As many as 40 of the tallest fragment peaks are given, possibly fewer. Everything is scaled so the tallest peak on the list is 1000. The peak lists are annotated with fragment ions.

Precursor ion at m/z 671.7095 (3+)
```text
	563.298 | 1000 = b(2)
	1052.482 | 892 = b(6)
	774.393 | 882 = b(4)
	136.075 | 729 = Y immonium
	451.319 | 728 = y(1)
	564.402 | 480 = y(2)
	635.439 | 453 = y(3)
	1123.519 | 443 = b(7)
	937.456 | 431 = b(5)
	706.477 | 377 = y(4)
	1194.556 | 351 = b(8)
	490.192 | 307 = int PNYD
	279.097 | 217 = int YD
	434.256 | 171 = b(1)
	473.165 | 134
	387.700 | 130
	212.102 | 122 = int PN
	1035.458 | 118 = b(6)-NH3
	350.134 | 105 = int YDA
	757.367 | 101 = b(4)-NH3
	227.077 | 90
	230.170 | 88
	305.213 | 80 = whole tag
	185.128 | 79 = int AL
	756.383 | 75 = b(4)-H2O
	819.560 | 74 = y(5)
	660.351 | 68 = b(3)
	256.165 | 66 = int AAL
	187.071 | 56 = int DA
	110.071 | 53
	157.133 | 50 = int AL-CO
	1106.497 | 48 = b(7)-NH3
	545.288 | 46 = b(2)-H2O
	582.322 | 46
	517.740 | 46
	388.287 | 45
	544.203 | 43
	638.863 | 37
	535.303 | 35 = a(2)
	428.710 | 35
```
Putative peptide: (tmtpro)-EEPNYDAALAALK(tmtpro), probability 0.99
Modified residues: a TMTpro tag on the N-terminus and a TMTpro tag on K13
Elemental formula: C78[13C]14H147N17[15N]4O28
Explained intensity: 92%
Cleavages seen: 12 of 12
Measured neutral mass: 2012.107 Da

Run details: The proteins underwent trypsin digestion. Instrument for these spectra: Orbitrap Exploris 480. The software merged each recognised isotope cluster into one peak at charge 1.